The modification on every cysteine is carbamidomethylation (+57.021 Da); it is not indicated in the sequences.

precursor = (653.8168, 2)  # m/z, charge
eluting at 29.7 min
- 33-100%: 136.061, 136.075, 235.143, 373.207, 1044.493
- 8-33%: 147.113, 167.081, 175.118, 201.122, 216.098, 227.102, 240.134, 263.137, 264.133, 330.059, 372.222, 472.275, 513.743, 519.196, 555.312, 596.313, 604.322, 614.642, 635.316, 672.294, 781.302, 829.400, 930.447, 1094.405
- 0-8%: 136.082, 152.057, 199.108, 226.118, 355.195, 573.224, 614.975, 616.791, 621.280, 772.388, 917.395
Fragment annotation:
- imm(Y), 136.075
- a2, 235.143
- y3, 373.207
- y10, 1044.493
- b2, 263.137
- y1, 147.113
- y8, 829.400
- y9, 930.447
- int. PE, 227.102
- y4, 472.275
- int. NT, 216.098
- y10-H2O++, 513.743
- int. PE-CO, 199.108
- y7, 772.388
- y3-H2O, 355.195
- b9-NH3, 917.395
Sequence: YVNTGGNEVPEK (prob. 99%)
Elemental formula: C56H87N15O21

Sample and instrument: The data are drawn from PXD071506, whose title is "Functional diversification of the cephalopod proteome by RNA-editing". Organisms in this study: Homo sapiens and Doryteuthis pealeii. Proteins were digested with trypsin. The mass spectrometer used was Orbitrap Exploris 480, with HCD as the fragmentation method.